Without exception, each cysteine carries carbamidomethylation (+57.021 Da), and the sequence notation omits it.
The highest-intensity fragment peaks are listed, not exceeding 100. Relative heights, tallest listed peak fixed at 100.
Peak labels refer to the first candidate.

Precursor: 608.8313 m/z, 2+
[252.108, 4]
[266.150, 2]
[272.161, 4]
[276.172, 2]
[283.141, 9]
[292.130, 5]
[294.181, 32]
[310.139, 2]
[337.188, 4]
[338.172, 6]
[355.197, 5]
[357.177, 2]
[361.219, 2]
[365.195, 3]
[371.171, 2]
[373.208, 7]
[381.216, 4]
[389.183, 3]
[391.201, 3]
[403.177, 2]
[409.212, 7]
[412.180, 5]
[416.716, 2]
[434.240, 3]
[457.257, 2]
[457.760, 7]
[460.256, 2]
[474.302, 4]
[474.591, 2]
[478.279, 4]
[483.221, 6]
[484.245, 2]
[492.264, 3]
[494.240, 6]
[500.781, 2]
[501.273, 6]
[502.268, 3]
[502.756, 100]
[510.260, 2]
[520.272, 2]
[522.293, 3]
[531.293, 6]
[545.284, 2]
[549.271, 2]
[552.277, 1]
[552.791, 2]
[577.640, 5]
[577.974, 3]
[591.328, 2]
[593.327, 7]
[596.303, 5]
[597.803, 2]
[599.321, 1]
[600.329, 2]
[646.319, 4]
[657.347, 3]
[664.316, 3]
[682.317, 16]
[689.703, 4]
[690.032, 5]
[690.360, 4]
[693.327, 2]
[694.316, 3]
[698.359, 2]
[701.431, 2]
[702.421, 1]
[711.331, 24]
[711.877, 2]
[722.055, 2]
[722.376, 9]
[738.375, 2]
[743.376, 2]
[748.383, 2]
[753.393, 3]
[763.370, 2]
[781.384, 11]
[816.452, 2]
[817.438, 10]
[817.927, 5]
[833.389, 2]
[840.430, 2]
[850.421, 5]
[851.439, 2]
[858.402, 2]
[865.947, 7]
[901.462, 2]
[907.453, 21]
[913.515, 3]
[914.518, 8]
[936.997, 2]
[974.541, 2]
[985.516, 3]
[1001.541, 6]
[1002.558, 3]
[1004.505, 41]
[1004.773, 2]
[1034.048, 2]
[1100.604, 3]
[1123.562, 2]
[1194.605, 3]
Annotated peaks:
* 276.172 = y_2-H2O+
* 283.141 = int. PGQ
* 294.181 = y_2+
* 391.201 = y_3-H2O+
* 409.212 = y_3+
* 412.180 = int. PGQE
* 416.716 = y_7-H2O++
* 483.221 = int. PGQEA
* 494.240 = y_9-NH3++
* 502.756 = y_9++
* 522.293 = y_4+
* 593.327 = y_5+
* 596.303 = int. PGQEAI
* 722.376 = y_6+
* 907.453 = y_8+
* 1004.505 = y_9+
Best hit: LVPGQEAIDFK (99%)
Molecular formula: C56H89N13O17 | Theoretical neutral mass: 1215.6499 Da | Precursor mass error: -1.6 ppm | Bonds covered: 7 of 10 | Source protein: Transcriptional regulator MrpC (mrpC, Q1D244) | Species: Myxococcus xanthus
Probably mixed in: DVSPDNILVSR (2+, m/z 607.82): y_3+ 361.219, y_4+ 474.302, y_6+ 701.431, y_7+ 816.452, y_8+ 913.515

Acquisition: Derived from Myxococcus xanthus DK 1622. Sample conditions: strain: DK1622 background; material: cells. The enzyme used for digestion was trypsin. For these measurements the instrument was Orbitrap Exploris 480 and fragmentation was done by HCD.